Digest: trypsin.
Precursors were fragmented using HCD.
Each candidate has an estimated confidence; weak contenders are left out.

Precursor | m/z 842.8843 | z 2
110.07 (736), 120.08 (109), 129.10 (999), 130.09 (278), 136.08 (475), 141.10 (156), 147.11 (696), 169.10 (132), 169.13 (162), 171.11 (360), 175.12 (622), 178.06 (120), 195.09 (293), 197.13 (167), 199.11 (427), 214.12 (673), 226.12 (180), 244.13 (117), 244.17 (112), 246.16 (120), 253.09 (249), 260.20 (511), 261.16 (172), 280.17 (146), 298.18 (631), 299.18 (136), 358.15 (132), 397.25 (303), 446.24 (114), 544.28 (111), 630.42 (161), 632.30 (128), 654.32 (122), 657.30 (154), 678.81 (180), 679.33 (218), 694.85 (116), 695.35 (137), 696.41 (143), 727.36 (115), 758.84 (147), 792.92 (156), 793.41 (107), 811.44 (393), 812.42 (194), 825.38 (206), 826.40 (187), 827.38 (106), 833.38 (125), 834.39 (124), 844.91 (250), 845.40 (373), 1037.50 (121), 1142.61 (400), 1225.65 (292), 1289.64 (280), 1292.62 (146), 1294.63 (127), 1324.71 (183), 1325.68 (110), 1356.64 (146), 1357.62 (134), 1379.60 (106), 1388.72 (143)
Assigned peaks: y1 147.11, y2 261.16, y4 446.24, y12++ 758.84, b2 169.10, y1-H2O 129.10, y1-NH3 130.09, y2-NH3 244.13, b6-H2O 679.33, a2 141.10, H immonium 110.07, Y immonium 136.08
ID: APHDLYESYYNANK (0.90)
Molecular formula: C76H105N19O25
Calculated mass: 1683.7529 Da
Precursor error: +0.7 ppm
Cleavages seen: 4 of 13
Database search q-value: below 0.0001
Order not shown by the fragments: A1-P2, H3-Y10, N11-A12